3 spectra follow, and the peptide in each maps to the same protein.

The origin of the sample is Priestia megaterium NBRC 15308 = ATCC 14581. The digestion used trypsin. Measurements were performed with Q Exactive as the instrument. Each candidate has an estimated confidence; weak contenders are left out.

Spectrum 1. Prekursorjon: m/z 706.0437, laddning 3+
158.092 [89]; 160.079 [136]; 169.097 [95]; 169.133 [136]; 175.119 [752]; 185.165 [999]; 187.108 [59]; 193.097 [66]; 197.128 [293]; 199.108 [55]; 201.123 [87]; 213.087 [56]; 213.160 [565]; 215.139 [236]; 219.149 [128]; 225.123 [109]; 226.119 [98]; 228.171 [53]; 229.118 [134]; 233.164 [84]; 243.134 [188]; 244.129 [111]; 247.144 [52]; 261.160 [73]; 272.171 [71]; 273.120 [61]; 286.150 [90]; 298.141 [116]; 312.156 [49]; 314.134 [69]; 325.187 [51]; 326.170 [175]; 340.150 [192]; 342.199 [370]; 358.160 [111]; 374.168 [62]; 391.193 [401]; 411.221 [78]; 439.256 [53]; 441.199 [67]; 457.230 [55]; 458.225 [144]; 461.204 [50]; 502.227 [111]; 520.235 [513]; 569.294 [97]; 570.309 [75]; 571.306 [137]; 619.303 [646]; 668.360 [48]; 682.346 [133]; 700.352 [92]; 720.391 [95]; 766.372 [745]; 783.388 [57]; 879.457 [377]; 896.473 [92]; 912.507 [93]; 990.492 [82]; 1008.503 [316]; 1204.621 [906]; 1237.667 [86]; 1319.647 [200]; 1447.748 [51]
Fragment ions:
  175.119 y1 +R
  391.193 y3 +TD
  520.235 y4 +E
  619.303 y5 +V
  766.372 y6 +F
  879.457 y7 +I
  1008.503 y8 +E
  1204.621 y10 +PV
  1319.647 y11 +D
  1447.748 y12 +K
  213.160 b2 +VL
  342.199 b3 +E
  570.309 b5 +ID
  912.507 b8 +VKD
  1237.667 b11 +PVE
  158.092 y1-17
  273.120 y2-17
  374.168 y3-17
  502.227 y4-18
  990.492 y8-18
  185.165 a2
  169.133 internal-PV-28
  197.128 internal-PV
  201.123 internal-ID-28
  213.087 internal-DP
  215.139 internal-LE-28
  219.149 internal-FV-28
  225.123 internal-LE-18
  228.171 internal-VK
  229.118 internal-ID
  233.164 internal-IF-28
  243.134 internal-LE
  244.129 internal-KD
  247.144 internal-FV
  261.160 internal-IF
  312.156 internal-DPV
  326.170 internal-PVE
  340.150 internal-EID-18
  358.160 internal-EID
  439.256 internal-PVEI
  441.199 internal-DPVE
  457.230 internal-EIDV
  458.225 internal-DVKD
Candidate: VLEIDVKDPVEIFVETDR 0.99

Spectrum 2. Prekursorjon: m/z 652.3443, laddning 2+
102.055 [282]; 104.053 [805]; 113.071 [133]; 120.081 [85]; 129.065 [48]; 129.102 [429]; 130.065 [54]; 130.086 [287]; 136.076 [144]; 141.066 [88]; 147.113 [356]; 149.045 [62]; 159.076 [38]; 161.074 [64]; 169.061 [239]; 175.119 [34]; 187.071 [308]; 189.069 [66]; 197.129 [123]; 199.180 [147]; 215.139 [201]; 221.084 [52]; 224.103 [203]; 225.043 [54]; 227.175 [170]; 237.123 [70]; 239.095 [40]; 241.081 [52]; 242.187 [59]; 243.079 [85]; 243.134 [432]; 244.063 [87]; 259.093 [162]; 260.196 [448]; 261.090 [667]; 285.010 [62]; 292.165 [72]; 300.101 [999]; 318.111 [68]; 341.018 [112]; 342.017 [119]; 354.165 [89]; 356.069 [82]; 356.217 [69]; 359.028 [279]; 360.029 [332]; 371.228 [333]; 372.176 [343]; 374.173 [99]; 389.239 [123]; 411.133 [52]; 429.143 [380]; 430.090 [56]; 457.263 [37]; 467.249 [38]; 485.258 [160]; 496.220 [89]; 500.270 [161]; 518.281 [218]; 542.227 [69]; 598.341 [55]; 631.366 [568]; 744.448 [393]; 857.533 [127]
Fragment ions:
  147.113 y1 +K
  260.196 y2 +L
  389.239 y3 +E
  518.281 y4 +E
  631.366 y5 +L
  744.448 y6 +L
  857.533 y7 +L
  187.071 b2 +EG
  318.111 b3 +M
  129.102 y1-18
  130.086 y1-17
  242.187 y2-18
  371.228 y3-18
  500.270 y4-18
  169.061 b2-18
  300.101 b3-18
  429.143 b4-18
  542.227 b5-18
  102.055 a1
  159.076 a2
  161.074 internal-GM-28
  189.069 internal-GM
  199.180 internal-LL-28
  215.139 internal-EL-28
  227.175 internal-LL
  241.081 internal-EE-18
  243.079 internal-ME-18
  243.134 internal-EL
  259.093 internal-EE
  261.090 internal-ME
  354.165 internal-LEE-18
  356.217 internal-ELL
  372.176 internal-LEE
  374.173 internal-MEL
  485.258 internal-LLEE
  104.053 imm M
Candidate: EGMELLLEELK 0.99

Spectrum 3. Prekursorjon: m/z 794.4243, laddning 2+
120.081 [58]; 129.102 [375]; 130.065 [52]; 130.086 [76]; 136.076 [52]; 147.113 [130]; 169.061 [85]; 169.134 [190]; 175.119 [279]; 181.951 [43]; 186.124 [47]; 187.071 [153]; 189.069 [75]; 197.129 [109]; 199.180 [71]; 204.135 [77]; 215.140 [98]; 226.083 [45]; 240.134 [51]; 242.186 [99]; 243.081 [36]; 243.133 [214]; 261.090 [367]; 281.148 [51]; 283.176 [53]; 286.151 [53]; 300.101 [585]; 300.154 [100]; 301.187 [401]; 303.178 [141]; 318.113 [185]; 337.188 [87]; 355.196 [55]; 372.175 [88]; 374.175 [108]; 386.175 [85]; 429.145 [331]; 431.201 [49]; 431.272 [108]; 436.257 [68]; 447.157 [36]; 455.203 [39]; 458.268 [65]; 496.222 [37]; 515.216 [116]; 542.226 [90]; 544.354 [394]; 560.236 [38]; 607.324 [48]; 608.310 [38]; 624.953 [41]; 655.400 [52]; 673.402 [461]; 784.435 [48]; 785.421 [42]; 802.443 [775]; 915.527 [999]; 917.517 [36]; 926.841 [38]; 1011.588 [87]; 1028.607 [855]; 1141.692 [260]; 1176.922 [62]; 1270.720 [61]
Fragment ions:
  175.119 y1 +R
  303.178 y2 +Q
  431.272 y3 +K
  544.354 y4 +L
  673.402 y5 +E
  802.443 y6 +E
  915.527 y7 +L
  458.268 y7^2
  1028.607 y8 +L
  1141.692 y9 +L
  1270.720 y10 +E
  187.071 b2 +EG
  318.113 b3 +M
  447.157 b4 +E
  560.236 b5 +L
  286.151 y2-17
  655.400 y5-18
  784.435 y6-18
  1011.588 y8-17
  169.061 b2-18
  300.101 b3-18
  429.145 b4-18
  542.226 b5-18
  785.421 precursor-18^2
  189.069 internal-GM
  215.140 internal-EL-28
  242.186 internal-LK
  243.081 internal-ME-18
  243.133 internal-EL
  261.090 internal-ME
  372.175 internal-LEE
  374.175 internal-MEL
Candidate: EGMELLLEELKQR 0.99

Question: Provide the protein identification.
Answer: Transcriptional regulator, AbrB family domain protein (BG04_5566, A0A0B6ASG3).

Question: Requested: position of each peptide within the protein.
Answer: VLEIDVKDPVEIFVETDR (25-42), EGMELLLEELK (77-87), EGMELLLEELKQR (77-89).

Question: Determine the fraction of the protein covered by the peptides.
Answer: 31 of its 91 residues (34%).